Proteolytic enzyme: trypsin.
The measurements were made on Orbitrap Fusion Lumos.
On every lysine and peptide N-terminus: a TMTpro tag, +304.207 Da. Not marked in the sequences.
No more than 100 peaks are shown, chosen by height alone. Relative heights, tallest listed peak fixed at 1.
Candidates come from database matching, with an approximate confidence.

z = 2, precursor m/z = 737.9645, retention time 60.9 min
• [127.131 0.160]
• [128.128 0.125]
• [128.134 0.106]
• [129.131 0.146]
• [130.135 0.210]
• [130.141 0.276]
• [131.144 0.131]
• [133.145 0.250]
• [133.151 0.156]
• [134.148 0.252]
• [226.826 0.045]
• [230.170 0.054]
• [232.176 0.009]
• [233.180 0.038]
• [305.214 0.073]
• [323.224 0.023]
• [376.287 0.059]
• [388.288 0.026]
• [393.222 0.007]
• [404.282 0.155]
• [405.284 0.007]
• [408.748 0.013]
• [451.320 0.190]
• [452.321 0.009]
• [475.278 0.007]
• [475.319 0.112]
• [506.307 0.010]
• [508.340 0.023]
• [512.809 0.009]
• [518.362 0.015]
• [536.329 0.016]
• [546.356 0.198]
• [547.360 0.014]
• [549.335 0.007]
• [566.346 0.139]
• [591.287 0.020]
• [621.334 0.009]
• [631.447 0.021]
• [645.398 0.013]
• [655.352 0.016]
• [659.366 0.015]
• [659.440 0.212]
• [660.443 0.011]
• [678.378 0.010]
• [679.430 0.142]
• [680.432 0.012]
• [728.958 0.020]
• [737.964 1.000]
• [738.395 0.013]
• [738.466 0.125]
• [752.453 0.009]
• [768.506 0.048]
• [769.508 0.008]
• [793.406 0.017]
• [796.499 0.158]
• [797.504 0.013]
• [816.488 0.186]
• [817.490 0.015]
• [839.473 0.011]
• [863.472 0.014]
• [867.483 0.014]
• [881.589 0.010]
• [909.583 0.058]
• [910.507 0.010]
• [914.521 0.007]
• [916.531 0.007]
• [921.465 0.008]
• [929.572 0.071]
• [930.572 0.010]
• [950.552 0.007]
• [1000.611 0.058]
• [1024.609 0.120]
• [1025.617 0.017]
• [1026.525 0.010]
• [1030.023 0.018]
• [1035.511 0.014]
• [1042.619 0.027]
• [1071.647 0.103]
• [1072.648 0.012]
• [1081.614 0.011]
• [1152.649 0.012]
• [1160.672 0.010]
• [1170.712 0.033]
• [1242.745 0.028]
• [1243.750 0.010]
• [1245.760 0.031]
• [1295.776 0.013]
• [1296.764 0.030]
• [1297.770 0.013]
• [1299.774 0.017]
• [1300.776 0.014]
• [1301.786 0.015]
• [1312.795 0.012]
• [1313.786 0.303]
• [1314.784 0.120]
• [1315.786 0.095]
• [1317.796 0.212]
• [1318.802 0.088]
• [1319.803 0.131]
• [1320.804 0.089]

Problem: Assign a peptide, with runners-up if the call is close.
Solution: VAALHLDK
Probability correct: 0.99

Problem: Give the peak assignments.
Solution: 737.964 parent^2+, 130.141 reporter ion, 134.148 reporter ion, 133.145 reporter ion, 659.440 b4, 130.135 reporter ion, 546.356 b3, 451.320 y1, 816.488 y4, 127.131 reporter ion, 796.499 b5, 133.151 reporter ion, 404.282 b1, 129.131 reporter ion, 679.430 y3, 566.346 y2, 131.144 reporter ion, 738.466 parent^2+ isotope, 128.128 reporter ion, 1024.609 b7, 475.319 b2, 128.134 reporter ion, 1071.647 y7, 305.214 intact tag, 929.572 y5, 376.287 a1, 909.583 b6, 1000.611 y6, 768.506 a5, 631.447 a4, 728.958 parent-18^2+, 1025.617 b7 isotope, 536.329 y7^2+, 518.362 a3, 817.490 y4 isotope, 547.360 b3 isotope, 408.748 y4^2+, 797.504 b5 isotope, 680.432 y3 isotope, 1072.648 y7 isotope, 660.443 b4 isotope, 930.572 y5 isotope, 881.589 a6, 452.321 y1 isotope, 512.809 b7^2+, 769.508 a5 isotope, 405.284 b1 isotope, 393.222 internal AALH

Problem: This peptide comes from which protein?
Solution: Adenosylhomocysteinase (ahcY, Q6MNC0), residues 422 to 429.

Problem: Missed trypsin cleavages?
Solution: There are none.